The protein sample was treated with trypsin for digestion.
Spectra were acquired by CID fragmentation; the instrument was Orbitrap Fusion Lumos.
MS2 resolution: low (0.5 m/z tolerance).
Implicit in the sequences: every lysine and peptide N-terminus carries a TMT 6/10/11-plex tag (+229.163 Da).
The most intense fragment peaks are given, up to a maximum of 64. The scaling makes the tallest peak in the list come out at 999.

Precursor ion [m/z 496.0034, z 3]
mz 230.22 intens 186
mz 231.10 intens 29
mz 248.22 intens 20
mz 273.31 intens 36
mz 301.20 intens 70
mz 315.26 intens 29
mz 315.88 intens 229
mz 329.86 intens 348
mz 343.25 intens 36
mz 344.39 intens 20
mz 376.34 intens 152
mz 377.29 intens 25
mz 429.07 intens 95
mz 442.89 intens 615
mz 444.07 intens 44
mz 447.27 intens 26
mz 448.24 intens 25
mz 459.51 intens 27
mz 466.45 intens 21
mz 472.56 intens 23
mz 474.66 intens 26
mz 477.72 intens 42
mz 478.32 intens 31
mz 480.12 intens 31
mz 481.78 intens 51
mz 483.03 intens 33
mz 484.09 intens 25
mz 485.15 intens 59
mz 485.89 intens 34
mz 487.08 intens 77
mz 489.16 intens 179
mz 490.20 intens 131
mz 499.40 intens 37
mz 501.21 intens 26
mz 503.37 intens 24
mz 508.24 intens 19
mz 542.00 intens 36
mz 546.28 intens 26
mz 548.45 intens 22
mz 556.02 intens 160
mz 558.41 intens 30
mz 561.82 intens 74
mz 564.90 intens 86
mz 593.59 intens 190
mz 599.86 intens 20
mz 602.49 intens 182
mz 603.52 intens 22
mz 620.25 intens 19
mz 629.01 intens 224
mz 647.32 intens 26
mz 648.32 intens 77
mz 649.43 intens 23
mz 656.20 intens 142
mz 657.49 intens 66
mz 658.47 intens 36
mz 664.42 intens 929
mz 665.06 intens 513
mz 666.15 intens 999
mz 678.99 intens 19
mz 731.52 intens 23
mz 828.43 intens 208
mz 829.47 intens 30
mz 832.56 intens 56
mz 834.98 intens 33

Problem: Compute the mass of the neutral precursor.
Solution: It comes to 1484.988 Da, via (m/z − 1.00728) × 3.

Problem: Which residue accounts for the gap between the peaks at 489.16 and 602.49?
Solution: The gap comes to 113.33. The residue that fits is leucine or isoleucine (L/I), residue mass 113.08.

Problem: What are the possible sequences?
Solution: {"AKPEIIK": 0.99}

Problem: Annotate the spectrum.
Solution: 442.89 b4²⁺; 329.86 b2²⁺; 828.43 y5; 593.59 y6²⁺; 602.49 y3; 489.16 y2; 556.02 b6²⁺; 376.34 y1; 301.20 b1; 273.31 a1; 829.47 y5 iso1; 377.29 y1 iso1; 731.52 y4; 603.52 y3 iso1

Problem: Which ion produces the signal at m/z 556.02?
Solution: The signal at m/z 556.02 corresponds to b6²⁺, namely the first 6 residues (AKPEII), charge 2+.

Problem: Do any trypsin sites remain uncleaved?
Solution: Missed sites: 0.